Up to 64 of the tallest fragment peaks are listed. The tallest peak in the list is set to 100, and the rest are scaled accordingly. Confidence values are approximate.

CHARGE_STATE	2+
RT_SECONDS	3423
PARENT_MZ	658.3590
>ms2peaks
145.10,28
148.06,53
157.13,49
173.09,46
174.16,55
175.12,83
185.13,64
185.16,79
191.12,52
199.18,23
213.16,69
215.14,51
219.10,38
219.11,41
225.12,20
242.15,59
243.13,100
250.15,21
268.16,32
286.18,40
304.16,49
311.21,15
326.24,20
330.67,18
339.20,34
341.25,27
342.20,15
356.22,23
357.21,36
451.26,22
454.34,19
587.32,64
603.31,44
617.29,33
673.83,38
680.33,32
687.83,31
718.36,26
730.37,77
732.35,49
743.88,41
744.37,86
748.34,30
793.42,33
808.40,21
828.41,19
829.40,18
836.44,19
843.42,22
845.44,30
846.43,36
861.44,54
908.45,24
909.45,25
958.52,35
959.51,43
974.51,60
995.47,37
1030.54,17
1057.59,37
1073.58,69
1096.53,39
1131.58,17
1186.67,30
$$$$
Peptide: LATALQKLEEAE
Chance of being right: 99%
Elemental formula: C57H98N14O21
Calculated monoisotopic mass: 1314.7031 Da
Precursor error: +0.3 ppm
Intensity explained: 18%
Observed mass: 1314.703 Da
Peptide ends: one end was not made by the enzyme
Stretches of unproven order: L1-A2, L5-Q6, K7-E10
Fragment annotation: y(1) (148.06), a(2) (157.13), b(2) (185.13), y(2) (219.10), b(3)-H2O (268.16), b(3) (286.18), b(4)-H2O (339.20), b(4) (357.21), y(6) (718.36), y(7)-H2O (828.41), y(7)-NH3 (829.40), y(9) (1030.54), y(10) (1131.58)

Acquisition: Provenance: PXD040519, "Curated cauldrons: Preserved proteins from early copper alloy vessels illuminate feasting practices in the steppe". The sample was sourced from Ovis aries. Conditions of this sample: material: food residue from copper-alloy cauldron; setting: archaeological burial context. Proteins were proteolysed with trypsin. Tandem mass spectra were obtained on Q Exactive.